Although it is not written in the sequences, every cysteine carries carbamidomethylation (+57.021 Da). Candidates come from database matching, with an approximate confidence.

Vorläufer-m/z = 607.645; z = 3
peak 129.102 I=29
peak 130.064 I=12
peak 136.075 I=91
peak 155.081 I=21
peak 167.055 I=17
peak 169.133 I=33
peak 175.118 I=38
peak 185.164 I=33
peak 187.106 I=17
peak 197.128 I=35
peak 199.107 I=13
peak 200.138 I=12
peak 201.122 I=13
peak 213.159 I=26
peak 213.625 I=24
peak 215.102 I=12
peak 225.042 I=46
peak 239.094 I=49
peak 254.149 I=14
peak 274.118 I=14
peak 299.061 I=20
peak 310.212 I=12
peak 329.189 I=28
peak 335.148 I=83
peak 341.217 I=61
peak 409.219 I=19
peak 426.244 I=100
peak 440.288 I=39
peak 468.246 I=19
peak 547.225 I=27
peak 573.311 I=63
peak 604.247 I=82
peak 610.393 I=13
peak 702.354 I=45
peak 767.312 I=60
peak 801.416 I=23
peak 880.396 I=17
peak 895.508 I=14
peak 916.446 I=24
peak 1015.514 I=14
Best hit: ATEGILSGVLLYGPDCR
ID confidence: 0.90
Other possibilities: none
Theoretical neutral mass: 1819.9138 Da
Intensity explained: 33%
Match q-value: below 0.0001
Protein: Right handed beta helix domain-containing protein (NITMOv2_0314, A0A0K2G816)
Protein positions: 122-138
Protein's organism: Nitrospira moscoviensis
Neutral mass: 1819.913 Da
Residues whose order the peaks leave open: A1-L10, P14-D15
Peak identities:
136.08 Y immonium
155.08 b2-H2O
175.12 y1
274.12 y4++
335.15 y2
547.23 y4
604.25 y5
767.31 y6
880.40 y7
Looks chimeric with: VIQVIGPVVDVEFPPGR [z=3] - b2 213.16, y3 329.19, b3 341.22, y4 426.24, b4 440.29, y5 573.31, b6 610.39, y6 702.35, y8 916.45, y9 1015.51

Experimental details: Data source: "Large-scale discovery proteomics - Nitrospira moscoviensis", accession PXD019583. Sample origin: Nitrospira moscoviensis. Sample conditions: run type: fraction series; strain: M-1; genome: NZ_CP011801.1; material: cells; medium: NOB mineral salts medium with nitrite; setting: membrane bioreactor, steady state; extract: soluble protein fraction, high pH reversed-phase fractionated; fraction: high pH fraction 6. Proteolysis: trypsin. Analysis was carried out on Q Exactive.